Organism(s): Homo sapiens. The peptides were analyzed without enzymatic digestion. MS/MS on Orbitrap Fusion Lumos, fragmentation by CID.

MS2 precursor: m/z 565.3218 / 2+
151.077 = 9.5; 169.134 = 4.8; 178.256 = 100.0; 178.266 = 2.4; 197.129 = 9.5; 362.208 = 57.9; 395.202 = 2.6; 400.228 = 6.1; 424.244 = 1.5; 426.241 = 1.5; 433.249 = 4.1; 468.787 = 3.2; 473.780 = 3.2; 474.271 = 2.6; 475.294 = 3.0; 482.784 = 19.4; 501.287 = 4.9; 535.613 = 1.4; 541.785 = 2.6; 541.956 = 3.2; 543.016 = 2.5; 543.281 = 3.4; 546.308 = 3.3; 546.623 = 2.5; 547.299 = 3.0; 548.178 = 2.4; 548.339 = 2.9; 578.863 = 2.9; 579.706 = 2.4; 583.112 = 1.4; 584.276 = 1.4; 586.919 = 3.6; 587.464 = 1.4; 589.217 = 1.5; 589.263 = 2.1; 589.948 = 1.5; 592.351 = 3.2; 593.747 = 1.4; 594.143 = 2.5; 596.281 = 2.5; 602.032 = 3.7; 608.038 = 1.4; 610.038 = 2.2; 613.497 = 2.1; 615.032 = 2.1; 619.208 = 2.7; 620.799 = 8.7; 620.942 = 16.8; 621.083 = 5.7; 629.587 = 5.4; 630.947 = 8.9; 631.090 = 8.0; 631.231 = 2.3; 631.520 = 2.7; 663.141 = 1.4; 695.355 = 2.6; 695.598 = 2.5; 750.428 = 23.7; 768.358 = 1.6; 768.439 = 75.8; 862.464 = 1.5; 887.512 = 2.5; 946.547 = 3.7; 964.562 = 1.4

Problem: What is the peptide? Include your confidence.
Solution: EIRQQIPVF, 99%

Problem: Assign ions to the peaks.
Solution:
169.134: int PV-CO
197.129: int PV
362.208: y3
424.244: b7-H2O²⁺
433.249: b7²⁺
473.780: b8-H2O²⁺
474.271: b8-NH3²⁺
475.294: y4
482.784: b8²⁺
750.428: b6-H2O
768.439: b6
887.512: y7
946.547: b8-H2O
964.562: b8

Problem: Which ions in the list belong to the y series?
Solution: y3, y4 and y7.

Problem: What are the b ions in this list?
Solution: b6, b7 and b8.

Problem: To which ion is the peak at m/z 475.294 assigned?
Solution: Peak at m/z 475.294, assigned y4: the last 4 residues (IPVF), charge 1+.

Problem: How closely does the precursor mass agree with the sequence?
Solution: Compared with the calculated m/z (565.3218), the error amounts to -0.1 ppm.